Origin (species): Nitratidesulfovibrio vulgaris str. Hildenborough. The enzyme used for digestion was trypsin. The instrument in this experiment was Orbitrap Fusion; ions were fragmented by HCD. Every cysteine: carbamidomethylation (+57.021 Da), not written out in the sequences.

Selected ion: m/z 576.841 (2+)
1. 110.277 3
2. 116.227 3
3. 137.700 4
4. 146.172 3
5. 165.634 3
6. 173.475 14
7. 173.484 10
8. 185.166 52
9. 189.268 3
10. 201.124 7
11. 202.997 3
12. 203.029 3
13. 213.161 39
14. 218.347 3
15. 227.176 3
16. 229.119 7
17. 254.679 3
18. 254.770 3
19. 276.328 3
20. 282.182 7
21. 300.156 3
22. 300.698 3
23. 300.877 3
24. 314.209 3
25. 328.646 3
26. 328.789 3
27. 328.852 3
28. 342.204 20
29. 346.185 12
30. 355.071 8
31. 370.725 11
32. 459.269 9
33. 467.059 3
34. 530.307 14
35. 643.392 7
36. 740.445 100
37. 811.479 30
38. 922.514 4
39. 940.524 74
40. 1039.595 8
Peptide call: IVEAPLAIGGGR
How sure: 99%
Formula: C51H89N15O15; Monoisotopic mass: 1151.6663 Da; Explained intensity: 83%; Bonds covered: 8 of 11; Species: Nitratidesulfovibrio vulgaris; Neutral mass: 1151.667 Da; Residues whose order the peaks leave open: G9-R12
Peaks accounted for:
- 346.185: y4
- 459.269: y5
- 530.307: y6
- 643.392: y7
- 740.445: y8
- 370.725: y8++
- 811.479: y9
- 940.524: y10
- 1039.595: y11
- 213.161: b2
- 342.204: b3
- 922.514: y10-H2O
- 185.166: a2
- 314.209: a3
- 201.124: internal-VE-CO
- 229.119: internal-VE
- 282.182: internal-APL
- 300.156: internal-VEA